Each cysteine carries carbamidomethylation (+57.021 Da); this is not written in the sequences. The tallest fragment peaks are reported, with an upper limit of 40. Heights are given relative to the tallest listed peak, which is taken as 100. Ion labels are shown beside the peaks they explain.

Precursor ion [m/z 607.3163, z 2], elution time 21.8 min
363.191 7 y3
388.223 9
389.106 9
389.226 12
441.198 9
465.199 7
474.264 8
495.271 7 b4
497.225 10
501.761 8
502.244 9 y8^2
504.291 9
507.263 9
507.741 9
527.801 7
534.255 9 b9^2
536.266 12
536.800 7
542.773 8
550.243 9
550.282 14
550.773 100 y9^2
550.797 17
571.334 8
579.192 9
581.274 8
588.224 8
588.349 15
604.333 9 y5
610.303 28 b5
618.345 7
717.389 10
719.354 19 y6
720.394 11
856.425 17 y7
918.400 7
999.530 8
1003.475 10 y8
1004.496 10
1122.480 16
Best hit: IPFHDLQSEK
Probability: 0.99
Mass error: +3.4 ppm
Explained intensity: 42%
Protein: Retinol dehydrogenase 12 (RDH12, Q96NR8)
Residues: 183-192
Measured neutral mass: 1212.618 Da

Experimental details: The study covers Homo sapiens and Sus scrofa domesticus. Enzyme: trypsin. MS/MS acquired on Bruker Daltonics timsTOF series.